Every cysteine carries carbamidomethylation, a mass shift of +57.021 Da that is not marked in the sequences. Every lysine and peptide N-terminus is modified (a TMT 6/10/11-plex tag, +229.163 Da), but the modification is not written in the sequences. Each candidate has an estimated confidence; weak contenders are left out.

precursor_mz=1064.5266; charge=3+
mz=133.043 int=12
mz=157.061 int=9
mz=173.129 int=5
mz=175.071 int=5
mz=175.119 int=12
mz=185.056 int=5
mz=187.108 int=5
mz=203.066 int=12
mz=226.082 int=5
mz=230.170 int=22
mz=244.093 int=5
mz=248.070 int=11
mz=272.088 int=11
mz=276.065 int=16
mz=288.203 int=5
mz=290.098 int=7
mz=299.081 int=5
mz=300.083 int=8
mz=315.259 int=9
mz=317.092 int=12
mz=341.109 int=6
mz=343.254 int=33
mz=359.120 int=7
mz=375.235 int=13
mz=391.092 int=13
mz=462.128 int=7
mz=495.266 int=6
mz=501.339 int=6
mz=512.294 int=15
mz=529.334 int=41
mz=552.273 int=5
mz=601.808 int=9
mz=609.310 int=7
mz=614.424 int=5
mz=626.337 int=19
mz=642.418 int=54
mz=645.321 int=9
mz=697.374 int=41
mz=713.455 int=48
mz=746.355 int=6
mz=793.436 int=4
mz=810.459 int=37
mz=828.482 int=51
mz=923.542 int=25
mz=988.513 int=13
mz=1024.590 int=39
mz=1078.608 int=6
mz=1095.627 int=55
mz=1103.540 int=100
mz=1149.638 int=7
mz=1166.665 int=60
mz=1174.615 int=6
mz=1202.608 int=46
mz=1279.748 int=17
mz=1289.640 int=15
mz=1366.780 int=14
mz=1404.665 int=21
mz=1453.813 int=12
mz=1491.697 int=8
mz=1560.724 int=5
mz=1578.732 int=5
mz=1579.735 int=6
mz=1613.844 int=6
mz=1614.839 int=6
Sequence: LWLADCDVSDSSCSSLAATLLANHSLR
Certainty: near certain
Modifications: only the fixed ones
Calculated mass: 3190.5590 Da
Error: -0.3 ppm
Protein: Ribonuclease inhibitor (RNH1, P13489)
Protein positions: 375-401
Organism: Homo sapiens
Peptide ends: one end was not made by the enzyme
Peak annotations: immonium C(cam) 133.043, int(SS-18) 157.061, int(SS) 175.071, y1 175.119, int(SD-18) 185.056, int(VS) 187.108, int(SD) 203.066, cleaved tag 230.170, int(SC) 248.070, int(SDS-18) 272.088, int(DC) 276.065, y2 288.203, int(SDS) 290.098, a1 315.259, b1 343.254, y3 375.235, int(DCD) 391.092, int(ADCD) 462.128, y4-17 495.266, a2 501.339, y4 512.294, b2 529.334, y5-17 609.310, a3 614.424, y5 626.337, b3 642.418, y6 697.374, b4 713.455, y7-17 793.436, y7 810.459, b5 828.482, y8 923.542, b6 988.513, y9 1024.590, y10-17 1078.608, y10 1095.627, b7 1103.540, y11-17 1149.638, y11 1166.665, a8 1174.615, b8 1202.608, y12 1279.748, b9 1289.640, y13 1366.780, b10 1404.665, y14 1453.813, b11 1491.697, b12-18 1560.724, b12 1578.732, b12 13C 1579.735, y15 1613.844, y15 13C 1614.839

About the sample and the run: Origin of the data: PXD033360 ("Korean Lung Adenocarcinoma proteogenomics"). organism=Homo sapiens. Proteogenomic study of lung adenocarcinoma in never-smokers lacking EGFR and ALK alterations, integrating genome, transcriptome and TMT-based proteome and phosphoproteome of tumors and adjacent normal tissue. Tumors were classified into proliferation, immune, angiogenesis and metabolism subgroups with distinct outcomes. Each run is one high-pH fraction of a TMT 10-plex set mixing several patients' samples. The digest was prepared with trypsin. Tandem mass spectra were obtained on Q Exactive by means of HCD fragmentation.